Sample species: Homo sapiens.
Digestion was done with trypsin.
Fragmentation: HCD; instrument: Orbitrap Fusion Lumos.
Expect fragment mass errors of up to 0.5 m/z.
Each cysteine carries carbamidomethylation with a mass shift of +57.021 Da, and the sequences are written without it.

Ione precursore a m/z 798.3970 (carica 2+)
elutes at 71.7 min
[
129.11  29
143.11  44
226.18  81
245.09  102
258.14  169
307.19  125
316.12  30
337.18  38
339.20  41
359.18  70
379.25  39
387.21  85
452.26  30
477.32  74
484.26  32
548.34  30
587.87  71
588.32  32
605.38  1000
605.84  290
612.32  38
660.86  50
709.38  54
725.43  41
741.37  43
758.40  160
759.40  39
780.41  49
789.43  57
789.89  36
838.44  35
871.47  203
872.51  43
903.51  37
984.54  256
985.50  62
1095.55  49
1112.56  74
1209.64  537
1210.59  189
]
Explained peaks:
* 307.19 = y2
* 477.32 = y4
* 548.34 = y5
* 605.38 = y6
* 758.40 = y7
* 871.47 = y8
* 984.54 = y9
* 1112.56 = y10
* 1209.64 = y11
* 143.11 = b2
* 258.14 = b3
* 387.21 = b4
* 484.26 = b5
* 612.32 = b6
* 725.43 = b7
* 838.44 = b8
* 129.11 = y1-H2O
* 588.32 = y6-NH3
* 741.37 = y7-NH3
* 1095.55 = y10-NH3
* 660.86 = y12-H2O++
* 359.18 = a4
* 789.43 = p-H2O++
* 759.40 = y7 13C
* 872.51 = y8 13C
* 985.50 = y9 13C
* 1210.59 = y11 13C
Call: AADEPQLLH(ox)GAGICK [more likely than not, 70%] / something unlisted [less likely, 30%]
Neutral mass: 1594.779 Da